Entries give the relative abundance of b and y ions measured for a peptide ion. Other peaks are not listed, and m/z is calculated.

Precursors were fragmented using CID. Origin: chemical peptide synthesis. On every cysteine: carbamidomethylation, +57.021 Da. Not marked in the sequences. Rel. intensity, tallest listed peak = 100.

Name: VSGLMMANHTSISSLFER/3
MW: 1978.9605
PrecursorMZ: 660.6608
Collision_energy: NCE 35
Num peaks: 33
226.119 3 y3(2+)
244.129 3 b3
357.213 6 b4
369.693 2 y6(2+)
451.230 14 y3
471.220 2 b9(2+)
488.254 8 b5
520.275 3 y9(2+)
521.744 4 b10(2+)
564.314 8 y4
565.260 14 b11(2+)
588.804 5 y10(2+)
619.294 5 b6
621.802 42 b12(2+)
645.826 14 y11(2+)
651.346 16 y5
681.344 22 y12(2+)
690.331 5 b7
738.378 81 y6
746.864 52 y13(2+)
765.376 7 b15(2+)
804.374 3 b8
812.385 90 y14(2+)
838.910 2 b16(2+)
851.462 7 y7
868.927 10 y15(2+)
897.437 100 y16(2+)
903.432 2 b17(2+)
938.494 7 y8
941.433 50 b9
1039.542 2 y9
1129.513 5 b11
1242.597 2 b12

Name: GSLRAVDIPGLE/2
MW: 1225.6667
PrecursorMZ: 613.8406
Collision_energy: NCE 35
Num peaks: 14
261.145 2 y2
415.219 80 y4
455.261 2 b9(2+)
483.772 10 b10(2+)
528.303 5 y5
540.314 50 b11(2+)
584.352 6 b6
585.330 2 y11(2+)
643.330 2 y6
699.378 5 b7
812.462 100 b8
813.435 36 y8
966.537 4 b10
1079.621 3 b11

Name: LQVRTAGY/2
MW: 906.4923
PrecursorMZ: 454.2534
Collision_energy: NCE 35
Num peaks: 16
182.081 11 y1
239.103 16 y2
242.150 45 b2
310.140 2 y3
335.206 1 b6(2+)
341.218 9 b3
363.716 4 b7(2+)
397.711 7 y7(2+)
411.187 3 y4
497.319 5 b4
567.289 25 y5
598.367 4 b5
666.357 100 y6
669.404 22 b6
726.426 15 b7
794.416 5 y7

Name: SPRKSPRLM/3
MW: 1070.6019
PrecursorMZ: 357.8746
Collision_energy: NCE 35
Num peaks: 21
150.058 10 y1
171.100 1 b3(2+)
185.092 4 b2
210.125 2 y3(2+)
235.148 34 b4(2+)
258.652 39 y4(2+)
263.142 14 y2
278.664 85 b5(2+)
302.168 34 y5(2+)
327.190 15 b6(2+)
341.193 12 b3
366.215 2 y6(2+)
405.241 9 b7(2+)
419.243 11 y3
444.266 14 y7(2+)
461.783 30 b8(2+)
469.288 89 b4
492.792 46 y8(2+)
516.296 100 y4
556.320 7 b5
603.328 12 y5

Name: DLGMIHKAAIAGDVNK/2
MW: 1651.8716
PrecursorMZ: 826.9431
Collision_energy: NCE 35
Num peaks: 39
261.156 8 y2
286.140 15 b3
360.224 15 y3
417.180 15 b4
429.738 2 y9(2+)
469.250 3 b9(2+)
475.251 7 y4
493.785 3 y10(2+)
525.792 3 b10(2+)
530.264 8 b5
532.273 18 y5
561.310 3 b11(2+)
562.315 16 y11(2+)
589.821 3 b12(2+)
603.310 33 y6
618.857 15 y12(2+)
647.335 20 b13(2+)
667.323 44 b6
684.377 16 y13(2+)
696.869 10 b14(2+)
712.888 49 y14(2+)
716.394 21 y7
753.890 92 b15(2+)
769.430 100 y15(2+)
787.431 33 y8
795.418 72 b7
858.468 59 y9
866.455 16 b8
937.492 23 b9
986.563 54 y10
1050.576 38 b10
1121.614 25 b11
1123.622 64 y11
1178.635 10 b12
1236.706 13 y12
1293.662 34 b13
1392.730 21 b14
1424.768 8 y14
1506.773 7 b15

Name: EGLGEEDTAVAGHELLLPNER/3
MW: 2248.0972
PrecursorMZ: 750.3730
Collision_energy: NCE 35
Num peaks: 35
258.132 1 y4(2+)
300.155 6 b3
314.674 2 y5(2+)
357.177 1 b4
486.219 2 b5
515.257 42 y4
560.809 5 y9(2+)
589.320 18 y10(2+)
615.262 2 b6
624.838 45 y11(2+)
628.341 22 y5
633.784 2 b13(2+)
674.373 17 y12(2+)
698.305 4 b14(2+)
709.891 16 y13(2+)
730.289 2 b7
741.425 23 y6
760.415 17 y14(2+)
811.389 7 b16(2+)
817.928 59 y15(2+)
831.337 1 b8
854.509 8 y7
867.931 5 b17(2+)
882.450 83 y16(2+)
946.971 22 y17(2+)
975.482 100 y18(2+)
983.552 13 y8
1001.442 3 b10
1032.024 7 y19(2+)
1038.000 2 b20(2+)
1060.535 2 y20(2+)
1072.479 1 b11
1120.611 2 y9
1177.632 2 y10
1248.670 2 y11